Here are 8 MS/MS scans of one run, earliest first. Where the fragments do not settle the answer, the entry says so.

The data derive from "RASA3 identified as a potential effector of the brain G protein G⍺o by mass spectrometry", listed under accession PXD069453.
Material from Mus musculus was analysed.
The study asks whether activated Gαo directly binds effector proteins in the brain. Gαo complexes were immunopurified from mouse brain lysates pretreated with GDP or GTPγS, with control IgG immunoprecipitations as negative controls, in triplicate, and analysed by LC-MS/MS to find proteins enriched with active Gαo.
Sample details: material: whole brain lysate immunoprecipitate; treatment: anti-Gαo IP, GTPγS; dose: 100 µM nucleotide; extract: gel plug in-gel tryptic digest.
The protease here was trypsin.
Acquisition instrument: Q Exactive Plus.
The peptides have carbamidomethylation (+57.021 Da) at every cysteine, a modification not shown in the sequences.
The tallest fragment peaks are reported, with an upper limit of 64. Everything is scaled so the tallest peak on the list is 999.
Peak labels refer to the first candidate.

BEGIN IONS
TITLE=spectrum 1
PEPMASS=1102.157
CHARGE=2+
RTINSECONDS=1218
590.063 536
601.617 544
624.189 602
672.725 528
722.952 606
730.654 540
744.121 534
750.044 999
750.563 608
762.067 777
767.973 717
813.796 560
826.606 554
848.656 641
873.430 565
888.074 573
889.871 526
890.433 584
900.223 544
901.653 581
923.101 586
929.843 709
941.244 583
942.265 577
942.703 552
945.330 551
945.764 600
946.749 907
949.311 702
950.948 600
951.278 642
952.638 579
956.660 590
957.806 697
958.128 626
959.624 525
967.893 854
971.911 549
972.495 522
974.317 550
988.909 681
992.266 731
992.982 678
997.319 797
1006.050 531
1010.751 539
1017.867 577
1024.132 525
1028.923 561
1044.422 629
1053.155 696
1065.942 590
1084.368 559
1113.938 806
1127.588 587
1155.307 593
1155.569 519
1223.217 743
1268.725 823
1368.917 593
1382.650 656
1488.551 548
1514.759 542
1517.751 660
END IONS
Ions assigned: -
ID: unknown

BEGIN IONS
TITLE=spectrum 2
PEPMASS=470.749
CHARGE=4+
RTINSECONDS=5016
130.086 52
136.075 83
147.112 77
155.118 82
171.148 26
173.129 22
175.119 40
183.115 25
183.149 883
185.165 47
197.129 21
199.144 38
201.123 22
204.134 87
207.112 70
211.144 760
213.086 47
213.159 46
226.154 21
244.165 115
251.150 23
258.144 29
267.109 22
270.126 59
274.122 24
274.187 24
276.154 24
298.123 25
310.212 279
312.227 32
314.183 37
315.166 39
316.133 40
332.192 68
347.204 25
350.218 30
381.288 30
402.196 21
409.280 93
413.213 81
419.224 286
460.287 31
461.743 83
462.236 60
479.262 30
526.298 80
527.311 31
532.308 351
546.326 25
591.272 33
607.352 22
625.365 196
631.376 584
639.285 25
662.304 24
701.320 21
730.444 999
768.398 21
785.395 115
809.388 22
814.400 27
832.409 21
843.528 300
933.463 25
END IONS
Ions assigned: -
ID: none found

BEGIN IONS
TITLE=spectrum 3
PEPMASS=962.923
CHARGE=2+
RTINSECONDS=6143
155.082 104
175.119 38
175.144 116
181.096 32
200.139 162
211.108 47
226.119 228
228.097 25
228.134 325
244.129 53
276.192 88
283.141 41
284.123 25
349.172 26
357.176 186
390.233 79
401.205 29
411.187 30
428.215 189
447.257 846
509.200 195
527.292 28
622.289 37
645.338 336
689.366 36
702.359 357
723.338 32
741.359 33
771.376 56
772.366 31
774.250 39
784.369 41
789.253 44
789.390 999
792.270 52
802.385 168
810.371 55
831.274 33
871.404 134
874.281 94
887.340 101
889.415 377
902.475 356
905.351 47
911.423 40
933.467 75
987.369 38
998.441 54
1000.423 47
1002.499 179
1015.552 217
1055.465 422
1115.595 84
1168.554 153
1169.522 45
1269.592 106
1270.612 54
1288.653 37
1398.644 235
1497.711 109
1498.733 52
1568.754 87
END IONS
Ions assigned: -
ID: no peptide assigned

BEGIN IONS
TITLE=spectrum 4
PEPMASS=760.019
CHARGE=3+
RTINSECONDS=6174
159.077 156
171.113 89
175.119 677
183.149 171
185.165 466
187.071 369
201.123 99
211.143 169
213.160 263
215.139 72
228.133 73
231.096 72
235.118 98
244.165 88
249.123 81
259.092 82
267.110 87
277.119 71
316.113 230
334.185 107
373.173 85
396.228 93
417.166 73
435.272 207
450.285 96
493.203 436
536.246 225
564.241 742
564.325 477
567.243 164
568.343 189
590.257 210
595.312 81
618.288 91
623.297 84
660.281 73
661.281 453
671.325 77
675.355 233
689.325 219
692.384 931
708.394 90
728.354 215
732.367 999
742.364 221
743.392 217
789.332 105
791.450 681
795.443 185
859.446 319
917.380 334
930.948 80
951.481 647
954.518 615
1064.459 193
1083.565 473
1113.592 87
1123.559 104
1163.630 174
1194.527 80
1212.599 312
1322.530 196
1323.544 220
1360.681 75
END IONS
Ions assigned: -
ID: unknown

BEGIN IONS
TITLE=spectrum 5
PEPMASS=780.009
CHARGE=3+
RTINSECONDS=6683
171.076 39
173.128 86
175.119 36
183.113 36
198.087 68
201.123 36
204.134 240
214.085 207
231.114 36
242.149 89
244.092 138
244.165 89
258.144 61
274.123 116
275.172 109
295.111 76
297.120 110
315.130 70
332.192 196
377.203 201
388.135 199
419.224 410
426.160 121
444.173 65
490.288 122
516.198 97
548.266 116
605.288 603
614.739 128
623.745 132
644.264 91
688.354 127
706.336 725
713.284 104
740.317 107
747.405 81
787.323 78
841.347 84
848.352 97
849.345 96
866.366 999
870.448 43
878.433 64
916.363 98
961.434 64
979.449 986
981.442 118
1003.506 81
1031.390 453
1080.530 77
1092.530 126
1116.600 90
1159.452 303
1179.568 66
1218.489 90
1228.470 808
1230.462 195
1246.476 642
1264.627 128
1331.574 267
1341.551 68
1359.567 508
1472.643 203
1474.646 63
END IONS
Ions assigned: -
ID: no confident match

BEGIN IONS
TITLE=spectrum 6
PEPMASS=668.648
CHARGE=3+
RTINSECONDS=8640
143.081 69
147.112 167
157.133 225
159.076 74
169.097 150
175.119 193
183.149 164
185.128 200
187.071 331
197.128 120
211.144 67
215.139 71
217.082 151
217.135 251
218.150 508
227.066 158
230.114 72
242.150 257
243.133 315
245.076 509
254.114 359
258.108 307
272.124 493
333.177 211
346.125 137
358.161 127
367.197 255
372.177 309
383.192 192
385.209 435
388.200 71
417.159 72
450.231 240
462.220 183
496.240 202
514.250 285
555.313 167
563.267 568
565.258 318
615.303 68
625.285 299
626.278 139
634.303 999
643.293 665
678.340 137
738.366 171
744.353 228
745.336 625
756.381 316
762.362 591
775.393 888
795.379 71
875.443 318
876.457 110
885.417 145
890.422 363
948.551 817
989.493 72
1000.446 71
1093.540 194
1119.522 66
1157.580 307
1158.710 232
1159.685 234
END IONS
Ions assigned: -
ID: unassigned

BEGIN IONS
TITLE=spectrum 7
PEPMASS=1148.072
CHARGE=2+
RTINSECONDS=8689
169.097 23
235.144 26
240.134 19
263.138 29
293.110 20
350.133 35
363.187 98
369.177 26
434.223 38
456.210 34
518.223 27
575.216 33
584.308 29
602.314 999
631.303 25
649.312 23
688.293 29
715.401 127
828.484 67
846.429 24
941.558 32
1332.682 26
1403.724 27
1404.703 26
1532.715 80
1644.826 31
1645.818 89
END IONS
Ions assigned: -
ID: unassigned
Part of the spectrum fits: VYEGSILEADCDILIPAASEK/2 at m/z 1147.07, with 263.138 is b2, 363.187 is y3, 434.223 is y4, 602.314 is y6, 715.401 is y7, 828.484 is y8, 1644.826 is y15

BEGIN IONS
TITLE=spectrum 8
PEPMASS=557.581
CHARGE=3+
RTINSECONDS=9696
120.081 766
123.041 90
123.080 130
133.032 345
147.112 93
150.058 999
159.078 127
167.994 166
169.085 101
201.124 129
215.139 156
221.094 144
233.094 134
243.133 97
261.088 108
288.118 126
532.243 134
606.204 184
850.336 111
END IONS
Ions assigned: -
ID: none found